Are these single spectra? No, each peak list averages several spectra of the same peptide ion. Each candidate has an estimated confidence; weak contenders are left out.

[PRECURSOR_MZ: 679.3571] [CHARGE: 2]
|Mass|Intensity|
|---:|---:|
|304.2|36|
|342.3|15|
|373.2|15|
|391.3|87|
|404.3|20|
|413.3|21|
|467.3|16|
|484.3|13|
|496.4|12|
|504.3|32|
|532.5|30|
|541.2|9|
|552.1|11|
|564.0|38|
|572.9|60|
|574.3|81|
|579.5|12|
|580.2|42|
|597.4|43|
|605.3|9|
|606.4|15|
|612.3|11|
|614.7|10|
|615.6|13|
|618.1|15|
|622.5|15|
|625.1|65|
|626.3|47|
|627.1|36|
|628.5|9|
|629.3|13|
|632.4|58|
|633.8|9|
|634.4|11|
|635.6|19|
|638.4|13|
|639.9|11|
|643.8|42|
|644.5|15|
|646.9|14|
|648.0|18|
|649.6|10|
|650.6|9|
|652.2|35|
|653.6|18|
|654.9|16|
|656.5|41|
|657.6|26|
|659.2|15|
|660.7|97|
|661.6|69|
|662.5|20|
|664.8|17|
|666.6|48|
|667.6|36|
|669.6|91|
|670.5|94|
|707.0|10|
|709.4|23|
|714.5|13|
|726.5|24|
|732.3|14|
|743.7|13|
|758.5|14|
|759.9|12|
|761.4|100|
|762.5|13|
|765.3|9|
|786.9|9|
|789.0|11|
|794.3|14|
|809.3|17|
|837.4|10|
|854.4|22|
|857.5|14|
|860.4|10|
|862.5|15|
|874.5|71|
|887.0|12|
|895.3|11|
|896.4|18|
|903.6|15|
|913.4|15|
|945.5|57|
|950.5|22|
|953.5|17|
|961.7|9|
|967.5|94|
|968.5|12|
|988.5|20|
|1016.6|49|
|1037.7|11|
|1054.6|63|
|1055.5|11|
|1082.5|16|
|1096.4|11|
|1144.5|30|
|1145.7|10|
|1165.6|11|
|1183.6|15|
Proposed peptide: NVQAALEQLSER
Confidence: 99%
Modifications: none | Calculated monoisotopic mass: 1356.6997 Da | Bonds covered: 11 of 11 | Organism: Schizosaccharomyces pombe | Residues whose order the peaks leave open: none
Interpreted peaks:
761.4: y6
967.5: b9
670.5: precursor-H2O^2
391.3: y3
874.5: y7
1054.6: b10
572.9: y10^2
632.4: y5
945.5: y8
1016.6: y9
597.4: b6
304.2: y2
504.3: y4
1144.5: y10
726.5: b7
709.4: b7-NH3
854.4: b8
950.5: b9-NH3
413.3: b4
467.3: b5-NH3
622.5: y11^2
373.2: y3-H2O
1183.6: b11
342.3: b3
857.5: y7-NH3
762.5: y6 M+1
484.3: b5
968.5: b9 M+1
1055.5: b10 M+1
1165.6: b11-H2O
1145.7: y10 M+1
837.4: b8-NH3

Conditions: The sample was taken from Schizosaccharomyces pombe. Fragmentation mode: CID. Fragment masses are of low resolution, good to about 0.5 m/z.